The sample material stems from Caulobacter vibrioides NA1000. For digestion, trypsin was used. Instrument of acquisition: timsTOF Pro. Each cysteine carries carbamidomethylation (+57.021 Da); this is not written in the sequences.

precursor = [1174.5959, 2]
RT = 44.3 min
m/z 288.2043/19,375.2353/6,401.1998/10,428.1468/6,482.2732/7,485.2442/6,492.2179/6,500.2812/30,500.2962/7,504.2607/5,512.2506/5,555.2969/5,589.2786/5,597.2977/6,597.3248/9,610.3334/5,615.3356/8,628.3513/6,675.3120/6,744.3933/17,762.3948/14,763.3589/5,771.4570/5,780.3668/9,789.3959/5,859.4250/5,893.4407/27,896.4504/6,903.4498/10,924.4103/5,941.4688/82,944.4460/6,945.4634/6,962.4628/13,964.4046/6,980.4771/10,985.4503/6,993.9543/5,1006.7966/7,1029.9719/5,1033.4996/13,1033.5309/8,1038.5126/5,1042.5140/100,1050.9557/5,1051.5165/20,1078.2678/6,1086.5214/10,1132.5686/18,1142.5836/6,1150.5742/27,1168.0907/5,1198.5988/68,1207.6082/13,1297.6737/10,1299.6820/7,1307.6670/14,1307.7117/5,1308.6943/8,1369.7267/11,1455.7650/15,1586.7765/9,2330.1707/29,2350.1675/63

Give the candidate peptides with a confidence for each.
* ISEALTFMSAVGVTPDTQPDLR [0.99]

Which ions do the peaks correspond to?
[(288.20, "y2+"), (401.20, "b4+"), (482.27, "y4-H2O+"), (500.28, "y4+"), (597.32, "b6-H2O+"), (610.33, "y5-H2O+"), (615.34, "b6+"), (628.35, "y5+"), (744.39, "b7-H2O+"), (762.39, "b7+"), (893.44, "b8+"), (941.47, "y8+"), (962.46, "b9-H2O+"), (980.48, "b9+"), (1033.50, "b10-H2O+"), (1042.51, "y9+"), (1051.52, "b10+"), (1132.57, "b11-H2O+"), (1150.57, "b11+"), (1198.60, "y11+"), (1207.61, "b12+"), (1297.67, "y12+"), (1455.77, "y14+"), (1586.78, "y15+")]

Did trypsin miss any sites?
No, none.

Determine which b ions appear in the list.
b4, b6, b7, b8, b9, b10, b11 and b12.

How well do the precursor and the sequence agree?
Calc. m/z 1174.5938, error +1.8 ppm.

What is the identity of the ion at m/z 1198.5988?
At m/z 1198.5988: y11+, corresponding to the last 11 residues (GVTPDTQPDLR), charge 1+.